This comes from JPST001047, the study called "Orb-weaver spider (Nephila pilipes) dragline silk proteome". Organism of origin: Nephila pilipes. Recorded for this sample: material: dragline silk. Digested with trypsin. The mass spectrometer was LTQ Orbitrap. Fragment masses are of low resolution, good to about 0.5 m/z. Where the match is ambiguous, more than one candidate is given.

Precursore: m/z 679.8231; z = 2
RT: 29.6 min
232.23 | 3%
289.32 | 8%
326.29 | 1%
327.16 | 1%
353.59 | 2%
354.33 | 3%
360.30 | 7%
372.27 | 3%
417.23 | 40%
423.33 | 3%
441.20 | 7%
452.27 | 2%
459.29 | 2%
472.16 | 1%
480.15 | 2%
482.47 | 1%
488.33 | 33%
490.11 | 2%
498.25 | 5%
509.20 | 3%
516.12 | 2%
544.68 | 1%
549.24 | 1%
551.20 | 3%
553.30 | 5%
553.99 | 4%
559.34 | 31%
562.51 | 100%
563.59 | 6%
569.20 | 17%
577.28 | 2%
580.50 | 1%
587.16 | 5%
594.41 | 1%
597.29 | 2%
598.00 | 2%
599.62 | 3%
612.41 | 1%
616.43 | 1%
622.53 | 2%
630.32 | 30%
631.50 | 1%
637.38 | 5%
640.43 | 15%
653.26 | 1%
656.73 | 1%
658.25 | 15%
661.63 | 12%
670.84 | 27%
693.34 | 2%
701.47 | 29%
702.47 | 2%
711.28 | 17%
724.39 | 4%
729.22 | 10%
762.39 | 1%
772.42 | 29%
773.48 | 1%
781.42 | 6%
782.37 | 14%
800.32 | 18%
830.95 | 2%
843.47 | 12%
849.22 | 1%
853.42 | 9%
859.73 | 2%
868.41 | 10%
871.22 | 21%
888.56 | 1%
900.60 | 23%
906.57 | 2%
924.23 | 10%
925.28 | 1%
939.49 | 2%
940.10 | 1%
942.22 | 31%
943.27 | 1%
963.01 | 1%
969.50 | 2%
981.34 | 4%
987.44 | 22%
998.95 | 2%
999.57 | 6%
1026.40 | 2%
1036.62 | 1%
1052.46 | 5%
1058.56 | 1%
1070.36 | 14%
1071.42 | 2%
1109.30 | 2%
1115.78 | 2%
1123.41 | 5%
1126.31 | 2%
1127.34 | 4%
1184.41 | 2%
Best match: GGEGASGAAAAAAGAGGR
Certainty: secure, 99%
Lower-ranked matches: none
Mods: none | Calculated monoisotopic mass: 1357.6335 Da | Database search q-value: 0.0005 | Source protein: Major ampullate spidroin 3C variant 1 (MaSp3C1, A0A8X6USJ2) | Organism: Nephila pilipes
Interpreted peaks: 417.23 y5 | 488.33 y6 | 942.22 b13 | 559.34 y7 | 630.32 y8 | 701.47 y9 | 772.42 y10 | 670.84 prec-H2O²⁺ | 900.60 y12 | 987.44 y13 | 871.22 b12 | 800.32 b11 | 711.28 b10-H2O | 569.20 b8-H2O | 640.43 b9-H2O | 658.25 b9 | 1070.36 b15 | 782.37 b11-H2O | 843.47 y11 | 924.23 b13-H2O | 729.22 b10 | 853.42 b12-H2O | 289.32 y3 | 441.20 b6-H2O | 360.30 y4 | 999.57 b14 | 587.16 b8 | 1052.46 b15-H2O | 498.25 b7-H2O | 1127.34 b16 | 981.34 b14-H2O | 232.23 y2 | 372.27 b5 | 1184.41 b17 | 702.47 y9 13C | 459.29 b6 | 1071.42 b15 13C | 773.48 y10 13C | 925.28 b13-H2O 13C | 943.27 b13 13C | 631.50 y8 13C